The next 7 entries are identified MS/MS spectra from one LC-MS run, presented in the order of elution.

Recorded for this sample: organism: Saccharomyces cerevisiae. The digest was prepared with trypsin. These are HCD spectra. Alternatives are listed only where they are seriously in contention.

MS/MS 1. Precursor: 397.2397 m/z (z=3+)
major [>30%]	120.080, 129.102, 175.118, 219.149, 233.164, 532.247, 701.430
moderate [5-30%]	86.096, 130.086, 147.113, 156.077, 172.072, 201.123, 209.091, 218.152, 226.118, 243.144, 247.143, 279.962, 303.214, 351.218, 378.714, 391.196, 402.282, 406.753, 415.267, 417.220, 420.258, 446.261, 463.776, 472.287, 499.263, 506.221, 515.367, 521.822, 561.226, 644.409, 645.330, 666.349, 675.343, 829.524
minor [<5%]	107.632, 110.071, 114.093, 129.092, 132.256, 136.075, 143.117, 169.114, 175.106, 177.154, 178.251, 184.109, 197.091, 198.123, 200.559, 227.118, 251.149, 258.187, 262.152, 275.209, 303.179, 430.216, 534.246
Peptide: FVNKGEIVKR [confident]
Calculated mass: 1188.6979 Da | Error: -0.5 ppm | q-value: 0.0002
Marked peaks: 175.118 is y1+, 303.214 is y2+, 402.282 is y3+, 515.367 is y4+, 258.187 is y4++, 644.409 is y5+, 701.430 is y6+, 351.218 is y6++, 829.524 is y7+, 415.267 is y7++, 472.287 is y8++, 521.822 is y9++, 247.143 is b2+, 675.343 is b6+, 406.753 is y7-NH3++, 463.776 is y8-NH3++, 219.149 is a2+, 243.144 is NK internal, 86.096 is Imm-L/I, 120.080 is Imm-F

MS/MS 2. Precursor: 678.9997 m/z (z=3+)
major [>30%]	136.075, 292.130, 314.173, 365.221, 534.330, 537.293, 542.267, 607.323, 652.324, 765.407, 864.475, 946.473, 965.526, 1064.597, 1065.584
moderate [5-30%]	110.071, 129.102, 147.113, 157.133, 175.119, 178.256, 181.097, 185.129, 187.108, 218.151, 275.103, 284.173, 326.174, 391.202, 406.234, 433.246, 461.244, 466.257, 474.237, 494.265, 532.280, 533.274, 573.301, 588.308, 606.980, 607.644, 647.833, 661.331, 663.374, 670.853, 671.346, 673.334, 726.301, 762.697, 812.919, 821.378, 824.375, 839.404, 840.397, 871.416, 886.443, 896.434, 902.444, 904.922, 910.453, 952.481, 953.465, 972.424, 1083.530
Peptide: SEGHEVSILHGDLQTQER [probable]
Calculated mass: 2033.9766 Da | Error: +0.3 ppm | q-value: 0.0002
Marked peaks: 175.119 is y1+, 533.274 is y4+, 661.331 is y5+, 946.473 is y8+, 1083.530 is y9+, 542.267 is y9++, 812.919 is y14++, 606.980 is y16+++, 726.301 is b7+, 839.404 is b8+, 952.481 is b9+, 871.416 is y7-H2O+, 821.378 is b8-H2O+, 673.334 is parent-NH3+++, 110.071 is Imm-H

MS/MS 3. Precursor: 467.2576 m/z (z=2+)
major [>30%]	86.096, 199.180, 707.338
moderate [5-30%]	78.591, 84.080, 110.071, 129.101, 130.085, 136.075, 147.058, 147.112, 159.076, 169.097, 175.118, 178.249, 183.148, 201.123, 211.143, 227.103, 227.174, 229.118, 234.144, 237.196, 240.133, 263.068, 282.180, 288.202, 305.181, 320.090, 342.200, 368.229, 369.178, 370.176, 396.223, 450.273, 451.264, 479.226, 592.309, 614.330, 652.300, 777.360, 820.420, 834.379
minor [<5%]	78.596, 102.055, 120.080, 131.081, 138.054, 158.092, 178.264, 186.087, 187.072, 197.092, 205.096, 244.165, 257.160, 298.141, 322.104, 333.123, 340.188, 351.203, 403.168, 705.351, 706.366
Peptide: IIDIC[+71.0371]ASK [probable]
Marked peaks: 147.112 is y1+, 234.144 is y2+, 305.181 is y3+, 479.226 is y4+, 592.309 is y5+, 707.338 is y6+, 820.420 is y7+, 227.174 is b2+, 342.200 is b3+, 129.101 is y1-H2O+, 130.085 is y1-NH3+, 199.180 is a2+, 131.081 is AS-CO internal, 159.076 is AS internal, 201.123 is ID-CO internal, 229.118 is ID internal, 333.123 is C[+71.0371]AS internal, 84.080 is Imm-K-NH3, 86.096 is Imm-L/I

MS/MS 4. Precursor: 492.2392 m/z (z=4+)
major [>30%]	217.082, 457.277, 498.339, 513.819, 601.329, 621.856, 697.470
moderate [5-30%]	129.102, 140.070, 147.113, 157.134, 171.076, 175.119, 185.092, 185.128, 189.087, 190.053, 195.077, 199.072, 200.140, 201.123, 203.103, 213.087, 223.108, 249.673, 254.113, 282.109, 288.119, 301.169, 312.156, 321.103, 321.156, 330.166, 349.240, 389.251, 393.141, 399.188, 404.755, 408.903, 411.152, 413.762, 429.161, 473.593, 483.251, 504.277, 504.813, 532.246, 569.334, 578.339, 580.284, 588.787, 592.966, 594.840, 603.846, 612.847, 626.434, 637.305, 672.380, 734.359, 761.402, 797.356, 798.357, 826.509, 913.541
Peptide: [+42.0106]-M[+15.9949]DTSHEIHDKIPDTLR [probable]
Calculated mass: 1964.9262 Da | Error: +0.8 ppm | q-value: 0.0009
Marked peaks: 175.119 is y1+, 389.251 is y3+, 504.277 is y4+, 601.329 is y5+, 301.169 is y5++, 592.966 is y15+++, 190.053 is b1+, 429.161 is b4-CH4SO+
Probably co-isolated: ETSELSEAKPLIR (3+), giving 498.339 is y4+, 626.434 is y5+, 697.470 is y6+, 826.509 is y7+, 913.541 is y8+

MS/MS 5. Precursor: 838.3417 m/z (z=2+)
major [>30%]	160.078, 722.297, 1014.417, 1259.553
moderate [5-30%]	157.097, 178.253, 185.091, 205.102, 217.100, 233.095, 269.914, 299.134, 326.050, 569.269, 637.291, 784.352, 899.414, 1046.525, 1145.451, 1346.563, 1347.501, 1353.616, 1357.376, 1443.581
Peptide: MTPSNMDDNTSGFMK [probable]
Calculated mass: 1674.6688 Da | Error: +0.0 ppm | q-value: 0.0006
Marked peaks: 569.269 is y5+, 784.352 is y7+, 1014.417 is y9+, 1145.451 is y10+, 1443.581 is y13+, 722.297 is y13++, 233.095 is b2+, 205.102 is a2+, 157.097 is PS-CO internal, 185.091 is PS internal, 299.134 is PSN internal

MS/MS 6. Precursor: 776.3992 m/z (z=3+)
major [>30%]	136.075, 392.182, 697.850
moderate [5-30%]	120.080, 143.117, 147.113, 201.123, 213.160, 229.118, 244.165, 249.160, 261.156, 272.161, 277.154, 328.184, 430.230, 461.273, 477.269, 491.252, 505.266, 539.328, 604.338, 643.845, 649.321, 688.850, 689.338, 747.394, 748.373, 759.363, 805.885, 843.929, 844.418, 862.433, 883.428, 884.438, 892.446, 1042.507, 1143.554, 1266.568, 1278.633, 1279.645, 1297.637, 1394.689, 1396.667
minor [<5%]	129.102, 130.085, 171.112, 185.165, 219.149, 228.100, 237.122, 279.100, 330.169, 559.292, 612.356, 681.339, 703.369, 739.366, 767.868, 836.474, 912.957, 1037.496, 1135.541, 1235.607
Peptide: LDYLVIDTPPGTSDEHISINK [confident]
Calculated mass: 2326.1693 Da | Error: +2.8 ppm | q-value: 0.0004
Marked peaks: 147.113 is y1+, 261.156 is y2+, 461.273 is y4+, 1042.507 is y9+, 1143.554 is y10+, 1297.637 is y12+, 649.321 is y12++, 1394.689 is y13+, 697.850 is y13++, 748.373 is y14++, 805.885 is y15++, 862.433 is y16++, 229.118 is b2+, 392.182 is b3+, 505.266 is b4+, 604.338 is b5+, 129.102 is y1-H2O+, 130.085 is y1-NH3+, 688.850 is y13-H2O++, 689.338 is y13-NH3++, 739.366 is y14-H2O++, 201.123 is a2+, 477.269 is a4+, 185.165 is LV-CO internal, 213.160 is LV internal, 249.160 is YL-CO internal, 277.154 is YL internal, 279.100 is DY internal, 328.184 is VID internal, 330.169 is IDT internal, 491.252 is DYLV internal, 136.075 is Imm-Y

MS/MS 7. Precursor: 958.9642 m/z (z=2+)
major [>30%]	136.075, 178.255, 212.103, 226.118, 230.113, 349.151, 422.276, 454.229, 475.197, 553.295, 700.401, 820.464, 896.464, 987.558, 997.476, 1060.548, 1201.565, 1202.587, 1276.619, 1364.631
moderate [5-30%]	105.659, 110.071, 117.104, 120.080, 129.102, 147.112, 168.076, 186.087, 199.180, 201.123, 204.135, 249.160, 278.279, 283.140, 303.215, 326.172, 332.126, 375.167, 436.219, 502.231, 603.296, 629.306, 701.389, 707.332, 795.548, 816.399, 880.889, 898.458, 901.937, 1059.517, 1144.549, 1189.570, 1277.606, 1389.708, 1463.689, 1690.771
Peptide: [-17.0265]-QITQVYGFYDEC[+71.0371]LRK [probable]
Marked peaks: 147.112 is y1+, 303.215 is y2+, 997.476 is y7+, 1144.549 is y8+, 1201.565 is y9+, 1364.631 is y10+, 1463.689 is y11+, 326.172 is b3+, 454.229 is b4+, 553.295 is b5+, 129.102 is y1-H2O+, 701.389 is y5-H2O+, 816.399 is y6-H2O+, 436.219 is b4-H2O+, 120.080 is Imm-F, 136.075 is Imm-Y